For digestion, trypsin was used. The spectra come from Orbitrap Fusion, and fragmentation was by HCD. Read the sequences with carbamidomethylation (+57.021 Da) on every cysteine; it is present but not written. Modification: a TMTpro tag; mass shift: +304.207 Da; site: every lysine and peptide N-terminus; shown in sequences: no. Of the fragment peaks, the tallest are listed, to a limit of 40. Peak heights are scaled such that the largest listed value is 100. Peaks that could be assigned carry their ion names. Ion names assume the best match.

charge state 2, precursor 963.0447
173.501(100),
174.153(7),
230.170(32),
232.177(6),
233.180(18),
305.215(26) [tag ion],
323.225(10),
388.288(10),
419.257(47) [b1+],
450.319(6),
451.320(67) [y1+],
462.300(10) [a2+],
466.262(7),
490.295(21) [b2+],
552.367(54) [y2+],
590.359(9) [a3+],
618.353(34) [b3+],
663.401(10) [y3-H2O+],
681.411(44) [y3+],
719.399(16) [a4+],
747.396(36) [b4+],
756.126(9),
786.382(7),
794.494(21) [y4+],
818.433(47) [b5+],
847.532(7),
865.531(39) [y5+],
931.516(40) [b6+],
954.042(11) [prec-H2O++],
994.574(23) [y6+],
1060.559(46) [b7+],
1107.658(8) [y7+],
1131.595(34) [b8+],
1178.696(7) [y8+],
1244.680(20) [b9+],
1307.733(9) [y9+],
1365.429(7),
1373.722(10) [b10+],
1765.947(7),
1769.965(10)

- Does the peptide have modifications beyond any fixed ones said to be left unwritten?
  No reportable modification.

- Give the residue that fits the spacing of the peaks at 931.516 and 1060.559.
  Gap of 129.043 observed, consistent with residue mass 129.043 for glutamate (E).

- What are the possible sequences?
  NAQEALEAIETK (high, 99%)

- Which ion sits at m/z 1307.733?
  The ion observed at m/z 1307.733 is y9+. It represents the last 9 residues (EALEAIETK), charge 1+.

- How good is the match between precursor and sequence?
  That is an error of -0.7 ppm, since the calculated m/z is 963.0454.

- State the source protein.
  Exportin-T (Xpot, A0A8I5ZT11), residues 317 to 328 (other genes whose proteins hold it: 1).

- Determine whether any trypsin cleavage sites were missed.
  There are none.